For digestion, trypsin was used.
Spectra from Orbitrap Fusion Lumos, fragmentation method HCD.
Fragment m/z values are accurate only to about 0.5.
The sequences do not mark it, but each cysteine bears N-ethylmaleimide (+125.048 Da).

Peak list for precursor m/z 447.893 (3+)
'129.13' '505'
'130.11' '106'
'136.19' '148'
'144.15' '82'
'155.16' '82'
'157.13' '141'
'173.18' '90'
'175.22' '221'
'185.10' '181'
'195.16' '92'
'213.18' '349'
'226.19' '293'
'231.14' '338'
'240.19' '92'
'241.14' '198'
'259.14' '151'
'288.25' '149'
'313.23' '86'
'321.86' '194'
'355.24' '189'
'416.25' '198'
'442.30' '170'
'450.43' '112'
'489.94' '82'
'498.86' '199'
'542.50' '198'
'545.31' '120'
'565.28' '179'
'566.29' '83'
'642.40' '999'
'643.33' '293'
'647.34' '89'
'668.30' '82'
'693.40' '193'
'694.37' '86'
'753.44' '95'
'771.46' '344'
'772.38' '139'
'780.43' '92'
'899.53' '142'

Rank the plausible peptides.
(ac)-SESPKEPEQLR
Chance of being right: 85%
Next best: n/a

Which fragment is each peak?
175.22 y1, 288.25 y2, 416.25 y3, 545.31 y4, 642.40 y5, 321.86 y5(2+), 771.46 y6, 899.53 y7, 450.43 y7(2+), 498.86 y8(2+), 542.50 y9(2+), 259.14 b2, 157.13 y1-H2O, 753.44 y6-H2O, 489.94 y8-H2O(2+), 241.14 b2-H2O, 780.43 b7-NH3, 231.14 a2, 643.33 y5 M+1, 772.38 y6 M+1